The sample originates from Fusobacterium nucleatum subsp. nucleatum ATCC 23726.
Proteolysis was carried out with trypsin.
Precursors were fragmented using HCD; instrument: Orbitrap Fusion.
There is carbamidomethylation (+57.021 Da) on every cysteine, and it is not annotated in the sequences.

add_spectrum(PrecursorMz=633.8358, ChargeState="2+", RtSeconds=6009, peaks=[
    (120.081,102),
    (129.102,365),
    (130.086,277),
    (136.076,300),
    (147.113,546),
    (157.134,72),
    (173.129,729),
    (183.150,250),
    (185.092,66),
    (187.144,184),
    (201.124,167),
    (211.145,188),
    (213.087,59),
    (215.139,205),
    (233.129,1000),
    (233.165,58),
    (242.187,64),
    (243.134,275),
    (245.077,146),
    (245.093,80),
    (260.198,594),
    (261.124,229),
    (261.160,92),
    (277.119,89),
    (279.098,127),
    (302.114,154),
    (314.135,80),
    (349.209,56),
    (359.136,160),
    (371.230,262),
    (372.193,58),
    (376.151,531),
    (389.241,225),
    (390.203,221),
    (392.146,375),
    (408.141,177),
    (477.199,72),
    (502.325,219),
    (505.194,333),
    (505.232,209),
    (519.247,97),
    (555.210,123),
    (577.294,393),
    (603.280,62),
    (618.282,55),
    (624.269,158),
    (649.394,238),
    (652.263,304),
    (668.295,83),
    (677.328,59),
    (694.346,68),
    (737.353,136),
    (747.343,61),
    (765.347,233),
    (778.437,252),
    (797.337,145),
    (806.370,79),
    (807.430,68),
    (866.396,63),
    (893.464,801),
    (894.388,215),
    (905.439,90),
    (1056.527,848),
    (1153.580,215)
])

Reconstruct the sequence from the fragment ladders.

Neutral mass 1265.657 Da (precursor m/z 633.8358, 2+).

y ladder (C-terminus first), start = water + proton (19.018):
y1 147.113: +128.095 = K
y2 260.198: +113.085 = L/I
y3 389.241: +129.043 = E
y4 502.325: +113.084 = L/I
y5 649.394: +147.069 = F
y6 778.437: +129.043 = E
y7 893.464: +115.027 = D
y8 1056.527: +163.063 = Y
y9 1153.580: +97.053 = P
Going from the last y ion to the whole peptide (MH+): 113.08 = L/I

Beginning at a proton (1.007), read the b ions from the N-terminus:
b2 211.145: +210.138 = a gap that could be L/I + P
b(n) 618.282: +407.137 = residues left unassigned
b(n) 765.347: +147.065 = F

The assignment is IPYDEFLEIK, and calculation gives its mass as 1265.654 Da. The mass differences alone cannot distinguish L from I.

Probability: 99%
Explained peaks: 147.113: y1; 260.198: y2; 389.241: y3; 502.325: y4; 649.394: y5; 778.437: y6; 893.464: y7; 1056.527: y8; 1153.580: y9; 577.294: y9²⁺; 211.145: b2; 618.282: b5; 765.347: b6; 129.102: y1-H2O; 130.086: y1-NH3; 242.187: y2-H2O; 371.230: y3-H2O; 747.343: b6-H2O; 183.150: a2; 737.353: a6; 215.139: LE-CO internal; 233.129: PY-CO internal; 233.165: FL-CO internal; 243.134: LE internal; 245.077: DE internal; 261.124: PY internal; 261.160: FL internal; 277.119: EF internal; 279.098: YD internal; 372.193: EFL-H2O internal; 376.151: PYD internal; 390.203: EFL internal; 392.146: DEF internal; 408.141: YDE internal; 505.194: PYDE internal; 505.232: DEFL internal; 519.247: EFLE internal; 555.210: YDEF internal; 652.263: PYDEF internal; 120.081: imm(F); 136.076: imm(Y)